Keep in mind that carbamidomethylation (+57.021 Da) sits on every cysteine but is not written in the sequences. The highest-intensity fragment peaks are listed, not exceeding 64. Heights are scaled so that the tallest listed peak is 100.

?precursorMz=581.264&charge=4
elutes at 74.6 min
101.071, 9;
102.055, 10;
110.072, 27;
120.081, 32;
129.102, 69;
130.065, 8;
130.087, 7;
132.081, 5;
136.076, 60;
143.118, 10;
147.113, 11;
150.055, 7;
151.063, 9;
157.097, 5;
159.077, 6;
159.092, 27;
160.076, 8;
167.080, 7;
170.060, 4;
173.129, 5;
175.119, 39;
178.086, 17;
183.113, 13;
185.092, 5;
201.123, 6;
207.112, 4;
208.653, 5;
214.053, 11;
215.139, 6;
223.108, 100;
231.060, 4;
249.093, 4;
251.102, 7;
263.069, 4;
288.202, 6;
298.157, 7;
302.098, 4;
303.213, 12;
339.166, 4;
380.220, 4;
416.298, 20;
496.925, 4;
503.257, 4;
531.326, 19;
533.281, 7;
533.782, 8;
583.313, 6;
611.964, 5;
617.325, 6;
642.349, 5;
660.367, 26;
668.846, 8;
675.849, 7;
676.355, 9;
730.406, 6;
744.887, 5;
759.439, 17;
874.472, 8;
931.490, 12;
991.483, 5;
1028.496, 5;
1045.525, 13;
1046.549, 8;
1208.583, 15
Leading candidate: SYTM(+15.99)DDAWKYNGDVEDIKR
Match probability: 99%
Elemental formula: C100H148N26O36S
Intensity explained: 51%
Organism: Homo sapiens
Observed mass: 2321.027 Da
Fragment annotation: Imm-E 102.055; Imm-Y 136.076; Imm-W 159.092; y1 175.119; y3++ 208.653; a2 223.108; int. DD 231.060; b2 251.102; int. M(+15.99)D 263.069; int. DDA 302.098; y2 303.213; y6++ 380.220; y3 416.298; y4 531.326; y5 660.367; y11++ 668.846; y6 759.439; y8 931.490; y9-NH3 1028.496; y9 1045.525; y10 1208.583

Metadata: The sample is from Homo sapiens. Recorded for this sample: material: fibroblast cells; treatment: interleukin 1-beta; extract: nuclear protein fraction; method: data-dependent LC-MS/MS, Q Exactive, label-free. Proteolysis: trypsin. Acquired with HCD fragmentation.